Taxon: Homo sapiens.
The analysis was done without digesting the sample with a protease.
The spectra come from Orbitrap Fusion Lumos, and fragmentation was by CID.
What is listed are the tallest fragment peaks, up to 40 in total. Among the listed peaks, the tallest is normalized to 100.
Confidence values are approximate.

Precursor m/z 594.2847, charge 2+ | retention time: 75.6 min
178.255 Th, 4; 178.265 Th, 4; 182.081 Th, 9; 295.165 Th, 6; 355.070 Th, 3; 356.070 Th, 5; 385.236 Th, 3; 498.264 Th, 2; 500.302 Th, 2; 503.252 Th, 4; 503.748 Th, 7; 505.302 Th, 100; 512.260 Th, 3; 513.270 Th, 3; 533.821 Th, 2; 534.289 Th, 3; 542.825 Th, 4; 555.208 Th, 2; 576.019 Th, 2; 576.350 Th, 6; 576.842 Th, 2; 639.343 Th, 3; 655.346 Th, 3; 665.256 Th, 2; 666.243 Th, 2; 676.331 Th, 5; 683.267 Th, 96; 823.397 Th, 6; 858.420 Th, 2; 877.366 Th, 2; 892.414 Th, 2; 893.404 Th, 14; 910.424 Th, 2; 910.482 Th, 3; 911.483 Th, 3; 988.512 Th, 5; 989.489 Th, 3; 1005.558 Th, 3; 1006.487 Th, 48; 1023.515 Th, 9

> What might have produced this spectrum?
YFEDQPLLY 95%

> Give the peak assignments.
182.081 [y1] | 295.165 [y2] | 505.302 [y4] | 555.208 [b4] | 683.267 [b5] | 893.404 [b7] | 1006.487 [b8] | 665.256 [b5-18] | 666.243 [b5-17]
Probably co-isolated: AEFKEAFSLF (2+), giving 513.270 [y4] | 676.331 [b6] | 823.397 [b7] | 910.424 [b8] | 988.512 [y8] | 1023.515 [b9]